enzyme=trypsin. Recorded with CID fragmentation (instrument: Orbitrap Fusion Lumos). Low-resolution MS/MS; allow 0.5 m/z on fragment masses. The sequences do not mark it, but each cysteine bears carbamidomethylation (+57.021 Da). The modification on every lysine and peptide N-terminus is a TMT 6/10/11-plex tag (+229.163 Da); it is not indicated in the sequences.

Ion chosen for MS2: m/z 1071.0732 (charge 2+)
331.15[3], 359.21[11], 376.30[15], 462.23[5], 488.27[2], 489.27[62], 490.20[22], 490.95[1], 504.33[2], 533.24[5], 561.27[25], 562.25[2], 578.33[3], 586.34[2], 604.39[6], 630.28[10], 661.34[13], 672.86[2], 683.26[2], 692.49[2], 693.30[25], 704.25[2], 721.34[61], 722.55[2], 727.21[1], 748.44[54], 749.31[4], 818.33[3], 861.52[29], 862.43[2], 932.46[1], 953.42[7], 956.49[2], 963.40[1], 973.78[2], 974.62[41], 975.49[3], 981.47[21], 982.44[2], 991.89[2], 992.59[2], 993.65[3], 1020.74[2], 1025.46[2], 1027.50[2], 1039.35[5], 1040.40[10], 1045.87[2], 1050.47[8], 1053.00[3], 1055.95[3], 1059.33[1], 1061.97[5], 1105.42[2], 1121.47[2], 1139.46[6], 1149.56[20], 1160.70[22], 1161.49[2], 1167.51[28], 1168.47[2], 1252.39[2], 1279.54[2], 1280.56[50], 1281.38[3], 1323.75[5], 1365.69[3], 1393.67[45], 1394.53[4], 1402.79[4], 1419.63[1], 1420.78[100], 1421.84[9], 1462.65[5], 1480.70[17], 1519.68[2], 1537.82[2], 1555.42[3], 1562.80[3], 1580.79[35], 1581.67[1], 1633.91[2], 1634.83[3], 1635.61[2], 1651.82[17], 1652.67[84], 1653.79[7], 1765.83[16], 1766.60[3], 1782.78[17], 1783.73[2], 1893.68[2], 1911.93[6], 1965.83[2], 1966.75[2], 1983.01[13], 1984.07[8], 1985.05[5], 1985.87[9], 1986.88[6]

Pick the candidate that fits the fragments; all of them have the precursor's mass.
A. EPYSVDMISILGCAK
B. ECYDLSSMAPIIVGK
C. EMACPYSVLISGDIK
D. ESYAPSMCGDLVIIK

C - EMACPYSVLISGDIK.

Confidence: very high
Peaks accounted for: 1420.78 (y11), 1652.67 (b13), 489.27 (y2), 721.34 (b4), 748.44 (y5), 1280.56 (b9), 1393.67 (b10), 974.62 (y7), 1580.79 (y12), 861.52 (y6), 1167.51 (b8), 693.30 (a4), 561.27 (b3), 1160.70 (y9), 490.20 (b2), 981.47 (b6), 1149.56 (b8-H2O), 1480.70 (b11), 1651.82 (y13), 1782.78 (y14), 1765.83 (b14), 376.30 (y1), 661.34 (y4), 359.21 (b1), 1040.40 (a7), 1421.84 (y11+i), 1050.47 (b7-H2O), 953.42 (a6), 1653.79 (b13+i), 1139.46 (a8), 604.39 (y3), 533.24 (a3), 462.23 (a2), 1323.75 (y10), 1462.65 (b11-H2O), 1061.97 (parent-H2O(2+)), 1394.53 (b10+i), 1402.79 (y11-H2O), 749.31 (y5+i), 975.49 (y7+i), 1365.69 (a10), 331.15 (a1), 1281.38 (b9+i), 1562.80 (y12-H2O), 818.33 (b5), 1783.73 (y14+i), 1537.82 (b12), 982.44 (b6+i), 1519.68 (b12-H2O), 956.49 (y7-H2O), 862.43 (y6+i), 562.25 (b3+i), 1168.47 (b8+i), 1581.67 (y12+i), 963.40 (b6-H2O)